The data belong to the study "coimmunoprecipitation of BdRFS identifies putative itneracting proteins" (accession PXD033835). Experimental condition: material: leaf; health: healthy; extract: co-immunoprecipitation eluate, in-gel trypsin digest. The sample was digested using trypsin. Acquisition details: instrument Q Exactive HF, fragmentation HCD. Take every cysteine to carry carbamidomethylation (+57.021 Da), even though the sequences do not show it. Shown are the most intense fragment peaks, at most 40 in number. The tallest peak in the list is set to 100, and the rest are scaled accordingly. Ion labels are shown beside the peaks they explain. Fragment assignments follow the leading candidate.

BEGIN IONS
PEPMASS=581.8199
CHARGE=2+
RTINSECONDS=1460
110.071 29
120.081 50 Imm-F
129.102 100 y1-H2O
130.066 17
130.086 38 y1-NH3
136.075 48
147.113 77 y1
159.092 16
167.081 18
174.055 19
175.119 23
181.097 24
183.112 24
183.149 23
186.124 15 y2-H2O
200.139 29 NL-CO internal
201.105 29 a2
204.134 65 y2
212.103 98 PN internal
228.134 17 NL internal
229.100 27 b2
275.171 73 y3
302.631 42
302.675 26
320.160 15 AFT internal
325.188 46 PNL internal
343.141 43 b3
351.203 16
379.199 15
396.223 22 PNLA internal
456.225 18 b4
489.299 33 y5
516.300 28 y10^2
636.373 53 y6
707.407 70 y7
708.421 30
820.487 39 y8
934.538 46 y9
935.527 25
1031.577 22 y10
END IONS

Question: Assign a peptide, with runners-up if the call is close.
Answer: MPNLAFTIAGK (high, 99%)

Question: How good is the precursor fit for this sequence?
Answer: From the calculated m/z, 581.8181, an error of +3.1 ppm follows.

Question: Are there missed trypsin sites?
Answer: No.

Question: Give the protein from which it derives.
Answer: Peptidase A1 domain-containing protein (LOC100839510, I1HM56), residues 423 to 433.